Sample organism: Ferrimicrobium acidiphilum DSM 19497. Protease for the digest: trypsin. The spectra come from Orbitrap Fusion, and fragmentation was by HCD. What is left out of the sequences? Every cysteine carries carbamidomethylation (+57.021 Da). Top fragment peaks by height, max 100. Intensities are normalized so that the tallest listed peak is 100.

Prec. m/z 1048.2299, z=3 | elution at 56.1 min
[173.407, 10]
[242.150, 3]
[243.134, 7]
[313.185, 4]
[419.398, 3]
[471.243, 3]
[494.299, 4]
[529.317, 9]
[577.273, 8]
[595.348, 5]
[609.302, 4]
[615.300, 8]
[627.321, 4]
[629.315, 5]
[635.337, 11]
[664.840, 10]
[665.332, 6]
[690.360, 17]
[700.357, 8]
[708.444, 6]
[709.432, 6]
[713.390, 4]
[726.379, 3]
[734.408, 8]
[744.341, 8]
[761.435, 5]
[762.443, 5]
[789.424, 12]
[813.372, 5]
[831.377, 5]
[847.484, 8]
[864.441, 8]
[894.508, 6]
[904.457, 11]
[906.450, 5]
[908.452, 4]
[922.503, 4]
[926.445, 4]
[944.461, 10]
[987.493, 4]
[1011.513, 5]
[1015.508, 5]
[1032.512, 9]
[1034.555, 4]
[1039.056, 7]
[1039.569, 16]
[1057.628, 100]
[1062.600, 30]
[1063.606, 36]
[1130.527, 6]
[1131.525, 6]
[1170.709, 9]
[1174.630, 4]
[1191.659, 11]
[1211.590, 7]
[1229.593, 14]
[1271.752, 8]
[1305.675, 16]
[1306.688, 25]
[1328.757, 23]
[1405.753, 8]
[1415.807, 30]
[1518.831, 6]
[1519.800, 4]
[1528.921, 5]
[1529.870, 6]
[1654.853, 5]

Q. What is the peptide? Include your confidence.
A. IELDSADSIADVVASQLSGTIPIIVSSGSLGK
P(correct): 0.99

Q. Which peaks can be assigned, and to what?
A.
  242.15 QL internal
  243.13 b2+
  471.24 b4+
  529.32 y11++
  629.32 b6+
  635.34 y7+
  734.41 y8+
  744.34 b7+
  813.37 b8-H2O+
  831.38 b8+
  847.48 y9+
  926.45 b9-H2O+
  944.46 b9+
  1015.51 b10+
  1057.63 y11+
  1130.53 b11+
  1131.53 b11+ isotope
  1170.71 y12+
  1191.66 y25-NH3++
  1211.59 b12-H2O+
  1229.59 b12+
  1271.75 y13+
  1415.81 y15+
  1528.92 y16+